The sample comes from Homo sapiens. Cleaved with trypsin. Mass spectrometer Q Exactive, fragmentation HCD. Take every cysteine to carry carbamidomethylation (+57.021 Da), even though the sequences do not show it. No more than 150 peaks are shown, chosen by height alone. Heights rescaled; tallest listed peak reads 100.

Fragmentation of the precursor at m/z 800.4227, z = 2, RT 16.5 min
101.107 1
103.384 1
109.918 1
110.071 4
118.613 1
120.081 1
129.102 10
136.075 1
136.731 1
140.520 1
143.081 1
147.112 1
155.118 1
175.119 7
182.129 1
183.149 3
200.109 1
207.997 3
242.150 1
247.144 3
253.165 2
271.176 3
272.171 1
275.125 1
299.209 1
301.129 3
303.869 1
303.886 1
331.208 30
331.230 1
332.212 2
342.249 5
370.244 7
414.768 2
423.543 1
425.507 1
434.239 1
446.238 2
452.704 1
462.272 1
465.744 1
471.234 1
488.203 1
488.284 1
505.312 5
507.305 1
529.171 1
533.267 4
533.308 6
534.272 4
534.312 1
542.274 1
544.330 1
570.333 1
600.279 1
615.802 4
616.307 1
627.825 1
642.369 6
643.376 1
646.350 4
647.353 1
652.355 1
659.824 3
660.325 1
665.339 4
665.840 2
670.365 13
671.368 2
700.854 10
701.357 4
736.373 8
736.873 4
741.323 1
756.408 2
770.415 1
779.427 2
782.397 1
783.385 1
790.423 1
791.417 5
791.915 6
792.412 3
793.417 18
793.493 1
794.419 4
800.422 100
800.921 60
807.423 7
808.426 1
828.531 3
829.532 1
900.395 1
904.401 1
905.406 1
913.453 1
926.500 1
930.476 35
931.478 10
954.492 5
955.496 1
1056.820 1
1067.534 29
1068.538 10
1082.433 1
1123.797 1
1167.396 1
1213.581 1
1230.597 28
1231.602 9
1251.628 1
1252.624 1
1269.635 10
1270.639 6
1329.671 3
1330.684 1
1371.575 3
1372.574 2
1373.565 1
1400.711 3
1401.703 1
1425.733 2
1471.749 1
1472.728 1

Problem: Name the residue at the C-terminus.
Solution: Arginine, i.e. R.

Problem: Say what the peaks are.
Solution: 175.119 (y1); 331.208 (y3); 446.238 (y4); 533.267 (y5); 646.350 (y6); 793.417 (y7); 930.476 (y8); 465.744 (y8++); 1067.534 (y9); 534.272 (y9++); 1230.597 (y10); 615.802 (y10++); 1329.671 (y11); 665.339 (y11++); 1400.711 (y12); 700.854 (y12++); 1471.749 (y13); 736.373 (y13++); 271.176 (b3); 370.244 (b4); 533.308 (b5); 670.365 (b6); 807.423 (b7); 954.492 (b8); 1269.635 (b11); 1425.733 (b13); 913.453 (y8-NH3); 1213.581 (y10-NH3); 182.129 (b2-H2O); 253.165 (b3-H2O); 652.355 (b6-H2O); 1251.628 (b11-H2O); 101.107 (a1); 342.249 (a4); 505.312 (a5); 642.369 (a6); 779.427 (a7); 926.500 (a8); 791.417 (precursor-H2O++); 791.915 (precursor-NH3++); 800.422 (precursor++); 143.081 (internal-AA); 242.150 (internal-AAV); 275.125 (internal-HH); 301.129 (internal-YH); 471.234 (internal-AVYH); 110.071 (H immonium); 120.081 (F immonium); 136.075 (Y immonium); 332.212 (y3 M+1); 534.312 (b5 M+1); 616.307 (y10++ M+1); 643.376 (a6 M+1); 647.353 (y6 M+1); 665.840 (y11++ M+1); 671.368 (b6 M+1); 701.357 (y12++ M+1); 736.873 (y13++ M+1); 792.412 (precursor-NH3++ M+1); 794.419 (y7 M+1); 800.921 (precursor++ M+1); 808.426 (b7 M+1); 931.478 (y8 M+1); 955.496 (b8 M+1); 1068.538 (y9 M+1); 1231.602 (y10 M+1); 1252.624 (b11-H2O M+1); 1270.639 (b11 M+1); 1330.684 (y11 M+1); 1401.703 (y12 M+1)

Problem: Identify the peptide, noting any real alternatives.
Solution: KAAVYHHFISDGVR - almost certain, 99%

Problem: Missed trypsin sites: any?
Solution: The count is 1, after K1.

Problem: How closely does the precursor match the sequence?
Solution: Expected m/z 800.4232; deviation -0.6 ppm.

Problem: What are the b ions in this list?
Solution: b3, b4, b5, b6, b7, b8, b11 and b13.